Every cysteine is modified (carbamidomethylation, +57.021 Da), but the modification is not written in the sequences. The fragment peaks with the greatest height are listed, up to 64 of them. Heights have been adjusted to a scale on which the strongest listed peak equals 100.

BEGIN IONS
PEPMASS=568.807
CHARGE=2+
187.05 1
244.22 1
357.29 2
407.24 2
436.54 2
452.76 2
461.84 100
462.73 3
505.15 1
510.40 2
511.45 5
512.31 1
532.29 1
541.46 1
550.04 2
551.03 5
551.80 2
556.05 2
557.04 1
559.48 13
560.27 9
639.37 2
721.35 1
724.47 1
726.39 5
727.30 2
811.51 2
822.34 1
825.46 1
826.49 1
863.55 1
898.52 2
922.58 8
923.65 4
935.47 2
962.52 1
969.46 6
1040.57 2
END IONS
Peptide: DVPVSEHVVR (firm, 99%)
Chemical formula: C49H81N15O16; Theoretical neutral mass: 1135.5986 Da; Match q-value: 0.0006; Protein: Heat shock 70 kDa protein 14 (KP509_02G028700, A0A8T2V7T7); Species: Ceratopteris richardii; Order taken from the database: P3-V4, S5-R10
Explained peaks: 461.84 (y8++), 511.45 (y9++), 559.48 (parent-H2O++), 726.39 (y6+), 727.30 (y6+ iso1), 922.58 (y8+), 923.65 (y8+ iso1)

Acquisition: Species sampled: Ceratopteris richardii. Sample conditions: run type: fraction series; material: frond extract; extract: native extract, size exclusion chromatography. Proteins were cut into peptides with trypsin. Spectra from Orbitrap Fusion. Fragment m/z values are accurate only to about 0.5.